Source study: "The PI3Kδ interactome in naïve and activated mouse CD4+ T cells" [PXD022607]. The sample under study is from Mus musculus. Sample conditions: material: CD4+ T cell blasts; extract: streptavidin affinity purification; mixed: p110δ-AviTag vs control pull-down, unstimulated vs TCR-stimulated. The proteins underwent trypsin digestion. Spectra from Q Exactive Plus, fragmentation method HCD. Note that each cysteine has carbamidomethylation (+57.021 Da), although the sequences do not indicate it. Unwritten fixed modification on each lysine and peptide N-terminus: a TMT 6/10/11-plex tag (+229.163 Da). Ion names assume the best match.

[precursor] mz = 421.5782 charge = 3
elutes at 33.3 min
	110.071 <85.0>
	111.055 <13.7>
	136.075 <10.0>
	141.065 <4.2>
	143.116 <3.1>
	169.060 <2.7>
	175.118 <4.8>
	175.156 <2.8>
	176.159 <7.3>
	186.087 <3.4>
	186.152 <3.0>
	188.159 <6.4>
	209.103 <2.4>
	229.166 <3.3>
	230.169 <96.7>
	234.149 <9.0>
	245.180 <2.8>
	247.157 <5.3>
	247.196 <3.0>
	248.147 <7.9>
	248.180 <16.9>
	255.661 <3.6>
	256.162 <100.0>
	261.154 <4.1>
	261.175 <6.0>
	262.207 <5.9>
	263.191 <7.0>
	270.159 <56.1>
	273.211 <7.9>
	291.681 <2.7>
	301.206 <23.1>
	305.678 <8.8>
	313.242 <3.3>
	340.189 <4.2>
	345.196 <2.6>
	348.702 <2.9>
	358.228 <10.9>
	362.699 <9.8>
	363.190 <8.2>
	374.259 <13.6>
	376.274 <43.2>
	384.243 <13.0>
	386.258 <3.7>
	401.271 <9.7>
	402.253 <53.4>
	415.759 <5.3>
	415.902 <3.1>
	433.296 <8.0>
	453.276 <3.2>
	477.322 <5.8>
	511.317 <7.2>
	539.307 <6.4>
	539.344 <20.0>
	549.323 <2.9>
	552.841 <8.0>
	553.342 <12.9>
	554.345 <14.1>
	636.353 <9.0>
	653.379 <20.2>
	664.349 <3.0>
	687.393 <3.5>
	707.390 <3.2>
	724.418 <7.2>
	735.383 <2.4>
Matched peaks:
y1: 376.274
y3: 653.379
y4: 724.418
b1: 301.206
b2: 402.253
b3: 539.307
b3^2+: 270.159
b4^2+: 305.678
b5^2+: 362.699
y3-NH3: 636.353
y4-NH3: 707.390
b2-H2O: 384.243
b3-H2O^2+: 261.154
a1: 273.211
a2: 374.259
a3: 511.317
precursor-NH3^3+: 415.902
AN internal: 186.087
HA internal: 209.103
immonium H: 110.071
immonium Y: 136.075
whole tag: 230.169
Match: ATHANYK 99%
Elemental formula: C51[13C]8H93N13[15N]2O15
Precursor error: -4.5 ppm
Share of listed intensity explained: 58%
Backbone bonds with an ion: 6 of 6
Protein: Huntingtin (Htt, P42859)
Residues: 1225-1231
Protein's organism: Mus musculus
Order not fixed by the main ion series: none